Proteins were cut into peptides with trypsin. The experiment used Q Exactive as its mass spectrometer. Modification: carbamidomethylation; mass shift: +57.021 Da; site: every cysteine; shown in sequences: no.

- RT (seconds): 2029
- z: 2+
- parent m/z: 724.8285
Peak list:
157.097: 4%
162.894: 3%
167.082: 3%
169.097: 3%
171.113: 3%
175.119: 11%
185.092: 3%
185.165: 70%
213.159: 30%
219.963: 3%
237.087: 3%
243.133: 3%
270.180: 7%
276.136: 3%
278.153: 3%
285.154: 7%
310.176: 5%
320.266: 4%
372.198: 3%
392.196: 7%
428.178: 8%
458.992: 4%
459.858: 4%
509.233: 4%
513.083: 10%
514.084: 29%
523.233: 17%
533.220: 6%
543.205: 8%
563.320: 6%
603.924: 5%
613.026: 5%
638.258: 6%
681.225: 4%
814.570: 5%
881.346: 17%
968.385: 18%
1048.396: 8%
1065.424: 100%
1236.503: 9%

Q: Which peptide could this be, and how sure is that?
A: VLGNPSNEDMNMK
ID confidence: 99%

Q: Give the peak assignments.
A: 157.097 is int. PS-CO | 167.082 is int. PS-H2O | 171.113 is int. LG | 185.092 is int. PS | 185.165 is a_2 | 213.159 is b_2 | 270.180 is b_3 | 278.153 is y_2 | 285.154 is int. LGN | 392.196 is y_3 | 428.178 is int. PSNE | 523.233 is y_4 | 533.220 is y_9^2+ | 543.205 is int. PSNED | 638.258 is y_5 | 881.346 is y_7 | 968.385 is y_8 | 1048.396 is y_9-NH3 | 1065.424 is y_9 | 1236.503 is y_11

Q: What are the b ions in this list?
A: b2 and b3.

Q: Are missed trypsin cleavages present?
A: It has none.

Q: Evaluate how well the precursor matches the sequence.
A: Referenced to the computed m/z of 724.8291, the error is -0.8 ppm.

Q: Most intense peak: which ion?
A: Identity of m/z 1065.424: y_9 - the last 9 residues (PSNEDMNMK), charge 1+.